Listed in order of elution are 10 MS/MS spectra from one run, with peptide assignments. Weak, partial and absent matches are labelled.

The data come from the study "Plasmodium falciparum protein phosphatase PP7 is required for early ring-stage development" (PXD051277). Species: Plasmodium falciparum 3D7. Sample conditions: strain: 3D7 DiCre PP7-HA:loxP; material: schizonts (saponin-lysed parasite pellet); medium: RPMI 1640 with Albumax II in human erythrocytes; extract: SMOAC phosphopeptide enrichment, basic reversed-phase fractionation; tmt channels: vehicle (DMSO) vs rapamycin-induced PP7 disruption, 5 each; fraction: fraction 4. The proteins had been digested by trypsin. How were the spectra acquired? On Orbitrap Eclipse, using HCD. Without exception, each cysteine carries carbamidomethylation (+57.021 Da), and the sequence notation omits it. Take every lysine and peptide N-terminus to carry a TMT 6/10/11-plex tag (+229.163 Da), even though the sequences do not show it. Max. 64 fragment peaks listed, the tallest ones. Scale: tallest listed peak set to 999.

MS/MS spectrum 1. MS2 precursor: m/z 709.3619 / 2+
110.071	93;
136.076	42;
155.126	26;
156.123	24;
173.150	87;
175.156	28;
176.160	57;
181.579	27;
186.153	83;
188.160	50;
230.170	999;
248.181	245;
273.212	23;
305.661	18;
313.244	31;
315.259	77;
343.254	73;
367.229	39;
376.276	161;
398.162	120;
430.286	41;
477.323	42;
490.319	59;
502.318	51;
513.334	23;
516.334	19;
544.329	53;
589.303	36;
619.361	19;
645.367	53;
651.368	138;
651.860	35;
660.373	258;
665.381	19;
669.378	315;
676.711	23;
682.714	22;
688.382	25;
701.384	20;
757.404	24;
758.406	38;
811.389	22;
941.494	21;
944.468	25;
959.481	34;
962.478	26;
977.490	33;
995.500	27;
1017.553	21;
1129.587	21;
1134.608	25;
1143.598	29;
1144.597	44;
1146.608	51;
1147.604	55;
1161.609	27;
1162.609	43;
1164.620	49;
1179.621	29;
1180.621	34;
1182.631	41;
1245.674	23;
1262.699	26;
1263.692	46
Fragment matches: y1+ at 376.276; y2+ at 490.319; y3+ at 619.361; b1+ at 343.254; b2+ at 430.286; b3+ at 544.329; y4-H3PO4+ at 688.382; a1+ at 315.259; a3+ at 516.334; tag ion at 230.170
Rank 1: LSNSS[+79.9663]ENK isolated at M+1
Certainty: 0.65
Runners-up: LSNS[+79.9663]SENK isolated at M+1, probability 0.25

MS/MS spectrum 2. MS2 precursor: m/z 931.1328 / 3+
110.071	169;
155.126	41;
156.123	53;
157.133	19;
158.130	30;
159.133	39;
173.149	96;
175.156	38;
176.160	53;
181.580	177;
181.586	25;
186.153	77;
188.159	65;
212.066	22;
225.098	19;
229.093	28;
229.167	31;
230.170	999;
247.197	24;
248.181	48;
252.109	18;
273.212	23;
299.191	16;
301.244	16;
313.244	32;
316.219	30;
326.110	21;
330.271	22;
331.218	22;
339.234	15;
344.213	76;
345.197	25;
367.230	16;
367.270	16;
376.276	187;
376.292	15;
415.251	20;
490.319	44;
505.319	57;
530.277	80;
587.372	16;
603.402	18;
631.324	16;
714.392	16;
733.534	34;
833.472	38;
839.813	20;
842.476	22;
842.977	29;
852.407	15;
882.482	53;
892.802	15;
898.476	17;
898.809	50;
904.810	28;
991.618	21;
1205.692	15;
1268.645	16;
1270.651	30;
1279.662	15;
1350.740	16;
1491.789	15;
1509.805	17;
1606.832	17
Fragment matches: y1+ at 376.276; y2+ at 733.534; y2++ at 367.270; y4+ at 991.618; b1+ at 344.213; b2+ at 415.251; b3+ at 530.277; a1+ at 316.219; tag ion at 230.170
Rank 1: NADES[+79.9663]KEENEDEEKK isolated at M+1
Certainty: 0.65
Runners-up: something unlisted, probability 0.35

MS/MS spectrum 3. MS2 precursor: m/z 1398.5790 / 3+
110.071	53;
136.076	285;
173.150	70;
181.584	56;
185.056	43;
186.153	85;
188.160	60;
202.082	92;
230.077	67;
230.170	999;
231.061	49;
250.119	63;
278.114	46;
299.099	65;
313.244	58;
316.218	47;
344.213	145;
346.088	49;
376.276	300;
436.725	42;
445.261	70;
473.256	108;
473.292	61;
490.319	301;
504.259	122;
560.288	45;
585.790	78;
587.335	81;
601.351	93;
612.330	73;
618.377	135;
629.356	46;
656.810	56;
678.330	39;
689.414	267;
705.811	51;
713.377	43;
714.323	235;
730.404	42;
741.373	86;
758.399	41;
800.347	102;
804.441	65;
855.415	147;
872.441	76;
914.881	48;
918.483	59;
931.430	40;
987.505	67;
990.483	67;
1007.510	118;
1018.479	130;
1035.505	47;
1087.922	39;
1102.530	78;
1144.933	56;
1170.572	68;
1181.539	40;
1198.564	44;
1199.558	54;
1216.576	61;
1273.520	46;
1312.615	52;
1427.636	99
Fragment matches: y1+ at 376.276; y2+ at 490.319; y3+ at 618.377; y4+ at 689.414; y5+ at 804.441; y6+ at 918.483; b1+ at 344.213; b2+ at 473.256; b3+ at 629.356; b4+ at 758.399; b5+ at 872.441; b5++ at 436.725; b6+ at 1035.505; b7+ at 1198.564; b8+ at 1312.615; b8++ at 656.810; b9+ at 1427.636; b9++ at 714.323; b11++ at 800.347; b13++ at 914.881; b17++ at 1144.933; y2-NH3+ at 473.292; y7-H3PO4+ at 987.505; y8-H3PO4+ at 1102.530; y9-H3PO4+ at 1216.576; b3-NH3+ at 612.330; b4-NH3+ at 741.373; b5-NH3+ at 855.415; b6-NH3+ at 1018.479; b7-NH3+ at 1181.539; b9-NH3++ at 705.811; a1+ at 316.218; a2+ at 445.261; a4+ at 730.404; a6+ at 1007.510; a7+ at 1170.572; internal SN at 202.082; internal ND at 230.077; internal DD at 231.061; internal NY-CO at 250.119; internal NY at 278.114; internal DDD at 346.088; Y immonium at 136.076; tag ion at 230.170; b7+ 13C at 1199.558
Rank 1: NERENYYNDGDNDDDDDISNYLNDS[+79.9663]NDAQNK isolated at M+1
Certainty: 0.70
Runners-up: NERENYYNDGDNDDDDDISNY[+79.9663]LNDSNDAQNK isolated at M+1, probability 0.15; NERENYYNDGDNDDDDDISNYLN[+0.9840]DS[+79.9663]NDAQNK, probability 0.10; NERENYYNDGDNDDDDDIS[+79.9663]NYLNDSNDAQNK isolated at M+1, probability 0.05

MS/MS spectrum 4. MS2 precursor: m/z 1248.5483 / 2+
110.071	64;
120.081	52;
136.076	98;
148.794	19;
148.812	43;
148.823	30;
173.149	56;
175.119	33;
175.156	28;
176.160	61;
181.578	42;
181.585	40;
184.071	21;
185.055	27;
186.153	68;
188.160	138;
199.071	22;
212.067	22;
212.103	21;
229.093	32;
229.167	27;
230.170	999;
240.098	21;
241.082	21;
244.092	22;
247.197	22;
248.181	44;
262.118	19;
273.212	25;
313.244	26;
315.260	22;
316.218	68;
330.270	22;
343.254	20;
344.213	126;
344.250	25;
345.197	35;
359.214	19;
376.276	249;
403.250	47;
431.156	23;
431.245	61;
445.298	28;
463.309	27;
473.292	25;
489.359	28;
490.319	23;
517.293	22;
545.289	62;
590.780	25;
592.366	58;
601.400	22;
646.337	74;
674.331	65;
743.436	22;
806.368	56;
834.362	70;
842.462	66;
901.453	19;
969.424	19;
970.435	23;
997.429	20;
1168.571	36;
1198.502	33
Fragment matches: y1+ at 376.276; b1+ at 344.213; b2+ at 431.245; b3+ at 545.289; b4+ at 674.331; b5+ at 834.362; b6+ at 997.429; b9+ at 1198.502; y2-H3PO4+ at 445.298; y3-H3PO4+ at 592.366; y5-H3PO4+ at 842.462; a1+ at 316.218; a2+ at 403.250; a3+ at 517.293; a4+ at 646.337; a5+ at 806.368; a6+ at 969.424; F immonium at 120.081; Y immonium at 136.076; tag ion at 230.170; a6+ 13C at 970.435
Rank 1: NSNECYSGGIEDSYFS[+79.9663]K isolated at M+1
Certainty: 0.50
Runners-up: NSNECYSGGIEDS[+79.9663]YFSK isolated at M+1, probability 0.45

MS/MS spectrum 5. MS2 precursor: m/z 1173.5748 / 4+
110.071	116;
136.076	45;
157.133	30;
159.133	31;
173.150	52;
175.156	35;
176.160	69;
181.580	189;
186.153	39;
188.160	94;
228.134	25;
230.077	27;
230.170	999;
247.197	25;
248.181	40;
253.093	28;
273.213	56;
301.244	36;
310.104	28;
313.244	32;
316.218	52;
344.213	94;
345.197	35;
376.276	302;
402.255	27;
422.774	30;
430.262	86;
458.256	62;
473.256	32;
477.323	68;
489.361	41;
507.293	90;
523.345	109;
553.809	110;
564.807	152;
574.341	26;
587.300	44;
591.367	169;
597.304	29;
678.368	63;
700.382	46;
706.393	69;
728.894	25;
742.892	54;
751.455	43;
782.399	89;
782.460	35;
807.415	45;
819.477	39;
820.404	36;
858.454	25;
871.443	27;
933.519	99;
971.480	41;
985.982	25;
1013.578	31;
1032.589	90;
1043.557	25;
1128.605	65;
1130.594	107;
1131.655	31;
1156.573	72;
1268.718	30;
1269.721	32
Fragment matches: y1+ at 376.276; y2+ at 477.323; y3+ at 591.367; y4+ at 706.393; y5+ at 819.477; y6+ at 933.519; y7+ at 1032.589; y8+ at 1131.655; y9+ at 1268.718; b1+ at 344.213; b2+ at 458.256; y3-NH3+ at 574.341; b5-CH4SO+ at 1013.578; b6-CH4SO+ at 1128.605; a1+ at 316.218; a2+ at 430.262; H immonium at 110.071; Y immonium at 136.076; tag ion at 230.170; y9+ 13C at 1269.721
Rank 1: NNM[+15.9949]KDDINEEQNNIDEIYKS[+79.9663]DDHVVNLDNTK isolated at M+2
Certainty: 0.55
Runners-up: NNM[+15.9949]KDDINEEQNNIDEIY[+79.9663]KSDDHVVNLDNTK isolated at M+2, probability 0.20; something unlisted, probability 0.25

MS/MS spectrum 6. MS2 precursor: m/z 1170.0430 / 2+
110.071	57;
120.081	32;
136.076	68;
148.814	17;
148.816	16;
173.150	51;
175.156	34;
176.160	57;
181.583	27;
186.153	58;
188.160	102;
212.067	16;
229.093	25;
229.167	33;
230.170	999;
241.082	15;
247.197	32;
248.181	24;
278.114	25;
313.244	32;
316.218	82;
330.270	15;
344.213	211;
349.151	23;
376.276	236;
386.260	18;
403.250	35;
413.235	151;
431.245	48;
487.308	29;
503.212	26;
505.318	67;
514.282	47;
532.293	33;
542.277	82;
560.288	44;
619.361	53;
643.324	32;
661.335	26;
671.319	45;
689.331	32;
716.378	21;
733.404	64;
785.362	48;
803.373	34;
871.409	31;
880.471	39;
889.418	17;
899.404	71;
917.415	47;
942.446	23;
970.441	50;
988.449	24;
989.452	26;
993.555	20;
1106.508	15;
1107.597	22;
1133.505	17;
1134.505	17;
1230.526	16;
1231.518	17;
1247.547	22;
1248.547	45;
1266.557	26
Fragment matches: y1+ at 376.276; y2+ at 505.318; y3+ at 619.361; y4+ at 733.404; y5+ at 880.471; y6+ at 993.555; y7+ at 1107.597; b1+ at 344.213; b2+ at 431.245; b3+ at 560.288; b4+ at 689.331; b5+ at 803.373; b6+ at 917.415; b7+ at 988.449; y2-H2O+ at 487.308; y4-NH3+ at 716.378; b2-H2O+ at 413.235; b3-H2O+ at 542.277; b4-H2O+ at 671.319; b5-H2O+ at 785.362; b6-H2O+ at 899.404; b7-H2O+ at 970.441; a1+ at 316.218; a2+ at 403.250; a3+ at 532.293; a4+ at 661.335; a6+ at 889.418; internal NN at 229.093; F immonium at 120.081; Y immonium at 136.076; tag ion at 230.170; b7+ 13C at 989.452
Rank 1: NSEENNAY[+79.9663]NLFNNEK isolated at M+1
Certainty: 0.60
Runners-up: NS[+79.9663]EENNAYNLFNNEK isolated at M+1, probability 0.35

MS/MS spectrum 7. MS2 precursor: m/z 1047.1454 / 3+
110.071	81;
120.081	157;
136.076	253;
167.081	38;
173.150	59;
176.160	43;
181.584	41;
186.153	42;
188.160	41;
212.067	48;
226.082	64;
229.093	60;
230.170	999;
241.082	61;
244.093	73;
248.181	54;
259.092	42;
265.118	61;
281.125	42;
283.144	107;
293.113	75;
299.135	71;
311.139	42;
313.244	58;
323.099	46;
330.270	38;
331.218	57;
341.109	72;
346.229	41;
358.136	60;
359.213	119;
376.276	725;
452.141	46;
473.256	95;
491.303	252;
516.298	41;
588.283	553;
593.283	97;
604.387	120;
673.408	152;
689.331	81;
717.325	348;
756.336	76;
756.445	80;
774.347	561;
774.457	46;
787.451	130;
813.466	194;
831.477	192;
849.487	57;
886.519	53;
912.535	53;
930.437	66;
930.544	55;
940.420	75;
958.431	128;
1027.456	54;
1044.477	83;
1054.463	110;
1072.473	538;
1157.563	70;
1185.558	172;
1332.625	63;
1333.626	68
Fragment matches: y1+ at 376.276; y2+ at 491.303; y3+ at 604.387; y8+ at 1157.563; b1+ at 359.213; b2+ at 473.256; b3+ at 588.283; b4+ at 717.325; b5+ at 774.347; b7+ at 958.431; b8+ at 1072.473; b9+ at 1185.558; b10+ at 1332.625; y4-H3PO4+ at 673.408; y5-H3PO4+ at 774.457; y6-H3PO4+ at 831.477; y7-H3PO4+ at 930.544; b5-H2O+ at 756.336; b7-H2O+ at 940.420; b8-H2O+ at 1054.463; a1+ at 331.218; a4+ at 689.331; a7+ at 930.437; a8+ at 1044.477; internal EN-H2O at 226.082; internal NN at 229.093; internal EE-H2O at 241.082; internal EN at 244.093; internal EE at 259.092; internal YE-CO at 265.118; internal PSN-H2O at 281.125; internal FY-CO at 283.144; internal YE at 293.113; internal PSN at 299.135; internal FY at 311.139; internal ENN at 358.136; F immonium at 120.081; Y immonium at 136.076; tag ion at 230.170; b10+ 13C at 1333.626
Rank 1: ENDEGPSNIFYEENNEVGTS[+79.9663]LDK isolated at M+1
Certainty: 0.95
Runners-up: ENDEGPSNIFYEENNEVGT[+79.9663]SLDK isolated at M+1, probability 0.05

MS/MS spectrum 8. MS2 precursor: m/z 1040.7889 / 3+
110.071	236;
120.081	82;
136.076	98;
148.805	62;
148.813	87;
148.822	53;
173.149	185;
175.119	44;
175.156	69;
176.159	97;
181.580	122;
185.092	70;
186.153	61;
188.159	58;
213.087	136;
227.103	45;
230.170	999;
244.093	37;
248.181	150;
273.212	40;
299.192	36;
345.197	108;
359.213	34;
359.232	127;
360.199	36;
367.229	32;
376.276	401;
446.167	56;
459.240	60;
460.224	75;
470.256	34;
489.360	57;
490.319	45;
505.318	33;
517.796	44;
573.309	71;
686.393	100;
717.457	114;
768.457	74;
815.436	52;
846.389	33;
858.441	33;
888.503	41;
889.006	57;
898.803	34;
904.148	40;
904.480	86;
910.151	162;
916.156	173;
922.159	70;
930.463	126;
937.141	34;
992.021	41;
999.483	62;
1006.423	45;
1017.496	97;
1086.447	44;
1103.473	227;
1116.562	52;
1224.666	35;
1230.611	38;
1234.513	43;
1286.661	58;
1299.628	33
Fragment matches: y1+ at 175.119; y7+ at 846.389; y8+ at 1006.423; y9+ at 1103.473; y10+ at 1234.513; b1+ at 345.197; b2+ at 460.224; b3+ at 573.309; b4+ at 686.393; b5+ at 815.436; b6+ at 930.463; y9-NH3+ at 1086.447; b7-H3PO4+ at 999.483; b10-H3PO4+ at 1299.628; H immonium at 110.071; F immonium at 120.081; tag ion at 230.170
Rank 1: N[+0.9840]DLLEDS[+79.9663]VNSFDLNMPCSCSSHLR
Certainty: 0.90

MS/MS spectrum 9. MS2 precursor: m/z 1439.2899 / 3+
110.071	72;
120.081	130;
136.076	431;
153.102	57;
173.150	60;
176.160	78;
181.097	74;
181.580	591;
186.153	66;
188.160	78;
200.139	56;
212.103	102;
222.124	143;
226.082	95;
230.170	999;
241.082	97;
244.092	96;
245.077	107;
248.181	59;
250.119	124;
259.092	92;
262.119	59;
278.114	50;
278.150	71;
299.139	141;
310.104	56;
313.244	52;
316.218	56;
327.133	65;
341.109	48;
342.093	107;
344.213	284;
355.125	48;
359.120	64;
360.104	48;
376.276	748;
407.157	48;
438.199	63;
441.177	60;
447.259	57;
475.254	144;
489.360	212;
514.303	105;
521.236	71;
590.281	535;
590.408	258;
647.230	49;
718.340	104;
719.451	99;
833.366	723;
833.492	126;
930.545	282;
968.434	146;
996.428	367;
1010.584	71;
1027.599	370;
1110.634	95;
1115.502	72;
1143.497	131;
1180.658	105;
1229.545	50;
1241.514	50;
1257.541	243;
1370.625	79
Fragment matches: y1+ at 376.276; y2+ at 489.360; y3+ at 590.408; y4+ at 719.451; y5+ at 833.492; y6+ at 930.545; y7+ at 1027.599; y7++ at 514.303; y17++ at 1229.545; b1+ at 344.213; b2+ at 475.254; b3+ at 590.281; b4+ at 718.340; b5+ at 833.366; b6+ at 996.428; b7+ at 1143.497; b8+ at 1257.541; b9+ at 1370.625; y8-H3PO4+ at 1110.634; a1+ at 316.218; a2+ at 447.259; a6+ at 968.434; a7+ at 1115.502; internal PN at 212.103; internal EE-H2O at 241.082; internal DQ at 244.092; internal DE at 245.077; internal NY-CO at 250.119; internal EE at 259.092; internal FN at 262.119; internal NY at 278.114; internal YY-CO at 299.139; internal YY at 327.133; internal DDE-H2O at 342.093; internal DQD at 359.120; internal DDE at 360.104; internal QDY at 407.157; internal PPNE at 438.199; internal NYY at 441.177; F immonium at 120.081; Y immonium at 136.076; tag ion at 230.170
Rank 1: NMDQDYFNIQDDEVEEENYYYCT[+79.9663]PPNETIK isolated at M+1
Certainty: 0.95

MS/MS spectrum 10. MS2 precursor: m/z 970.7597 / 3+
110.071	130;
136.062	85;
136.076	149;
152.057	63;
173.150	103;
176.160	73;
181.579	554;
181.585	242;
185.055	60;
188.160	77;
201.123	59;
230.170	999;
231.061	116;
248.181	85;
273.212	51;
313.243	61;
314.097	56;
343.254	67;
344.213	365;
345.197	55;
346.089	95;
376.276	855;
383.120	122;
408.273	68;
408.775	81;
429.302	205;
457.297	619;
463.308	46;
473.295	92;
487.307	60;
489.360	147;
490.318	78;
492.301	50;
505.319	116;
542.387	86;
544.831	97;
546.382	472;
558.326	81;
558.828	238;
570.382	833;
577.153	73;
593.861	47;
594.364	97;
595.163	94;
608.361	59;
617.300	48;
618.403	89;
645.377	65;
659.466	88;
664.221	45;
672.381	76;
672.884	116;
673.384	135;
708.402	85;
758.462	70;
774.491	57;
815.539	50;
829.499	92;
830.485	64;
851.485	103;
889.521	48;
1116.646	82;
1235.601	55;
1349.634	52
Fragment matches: y1+ at 376.276; y2+ at 489.360; y3+ at 546.382; y4+ at 659.466; y5+ at 774.491; y6+ at 889.521; y10+ at 1349.634; b1+ at 344.213; b2+ at 457.297; b3+ at 570.382; b6-H3PO4+ at 851.485; a2+ at 429.302; a3+ at 542.387; internal DD at 231.061; internal DDD at 346.089; tag ion at 230.170
Rank 1: NILPS[+79.9663]DS[+79.9663]SEDLDDDDDDLGLK isolated at M+1
Certainty: 0.50
Runners-up: NILPS[+79.9663]DSS[+79.9663]EDLDDDDDDLGLK isolated at M+1, probability 0.35; NILPSDS[+79.9663]S[+79.9663]EDLDDDDDDLGLK isolated at M+1, probability 0.10